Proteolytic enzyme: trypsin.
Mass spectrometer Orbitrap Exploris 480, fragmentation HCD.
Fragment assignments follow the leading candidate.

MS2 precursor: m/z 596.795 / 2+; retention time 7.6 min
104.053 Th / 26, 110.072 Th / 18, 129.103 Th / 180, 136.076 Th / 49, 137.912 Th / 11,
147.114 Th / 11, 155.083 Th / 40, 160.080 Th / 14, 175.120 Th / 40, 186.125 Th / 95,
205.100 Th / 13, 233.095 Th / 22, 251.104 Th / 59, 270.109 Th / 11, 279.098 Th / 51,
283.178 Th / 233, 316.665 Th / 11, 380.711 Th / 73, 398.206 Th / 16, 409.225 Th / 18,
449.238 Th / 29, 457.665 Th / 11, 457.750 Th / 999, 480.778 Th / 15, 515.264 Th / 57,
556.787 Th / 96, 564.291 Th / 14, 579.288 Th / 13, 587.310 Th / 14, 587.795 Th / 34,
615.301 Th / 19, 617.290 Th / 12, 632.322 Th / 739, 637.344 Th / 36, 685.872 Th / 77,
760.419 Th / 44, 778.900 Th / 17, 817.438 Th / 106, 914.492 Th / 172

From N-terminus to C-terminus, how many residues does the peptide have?
10 residues.

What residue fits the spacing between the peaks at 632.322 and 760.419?
A gap of 128.097 fits lysine (K), residue mass 128.095.

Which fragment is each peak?
| m/z | ion |
|---|---|
| 175.120 | y1 +R |
| 632.322 | y5 |
| 316.665 | y5^2 |
| 760.419 | y6 +K |
| 380.711 | y6^2 |
| 817.438 | y7 +G |
| 409.225 | y7^2 |
| 914.492 | y8 +P |
| 457.750 | y8^2 |
| 515.264 | y9^2 +D |
| 279.098 | b2 +YD |
| 615.301 | y5-17 |
| 449.238 | y8-17^2 |
| 251.104 | a2 |
| 587.795 | precursor-18^2 |
| 155.083 | int(PG) |
| 186.125 | int(GK) |
| 205.100 | int(TM-28) |
| 233.095 | int(TM) |
| 270.109 | int(DPG) |
| 283.178 | int(PGK) |
| 398.206 | int(DPGK) |
| 104.053 | imm(M) |
| 136.076 | imm(Y) |

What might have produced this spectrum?
1) YDPGKPTMQR [99%]

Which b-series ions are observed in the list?
b2.